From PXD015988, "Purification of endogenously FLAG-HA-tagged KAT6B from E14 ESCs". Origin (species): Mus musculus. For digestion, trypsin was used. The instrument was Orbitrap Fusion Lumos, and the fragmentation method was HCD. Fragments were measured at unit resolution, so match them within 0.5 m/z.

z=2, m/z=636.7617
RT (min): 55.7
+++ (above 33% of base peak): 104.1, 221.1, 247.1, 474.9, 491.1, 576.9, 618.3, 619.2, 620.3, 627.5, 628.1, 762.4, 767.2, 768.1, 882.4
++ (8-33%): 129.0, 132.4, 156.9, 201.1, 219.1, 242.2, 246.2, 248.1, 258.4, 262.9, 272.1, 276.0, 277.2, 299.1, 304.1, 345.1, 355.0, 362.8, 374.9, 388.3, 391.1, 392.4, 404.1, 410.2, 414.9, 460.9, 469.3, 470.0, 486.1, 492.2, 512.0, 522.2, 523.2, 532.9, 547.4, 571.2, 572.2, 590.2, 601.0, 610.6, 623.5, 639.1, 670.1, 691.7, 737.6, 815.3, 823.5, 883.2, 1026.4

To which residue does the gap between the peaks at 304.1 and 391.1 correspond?
A residue mass of 87.0, that of serine (S), matches the observed gap of 87.0.

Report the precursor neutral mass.
1271.509 Da = 2 × (m/z − 1.00728).

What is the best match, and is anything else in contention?
MDGSDFESTGAR
Probability: 99%

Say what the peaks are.
a2 219.1
y2 246.2
b2 247.1
a3 276.0
b3 304.1
b4 391.1
y4 404.1
y5 491.1
y5 iso1 492.2
y6 620.3
precursor-H2O++ 628.1
y7 767.2
y8 882.4
y8 iso1 883.2
y10 1026.4

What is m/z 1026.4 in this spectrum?
For m/z 1026.4, the assignment is y10: the last 10 residues (GSDFESTGAR), charge 1+.

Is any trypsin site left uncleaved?
The peptide contains none.

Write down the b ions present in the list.
b2, b3 and b4.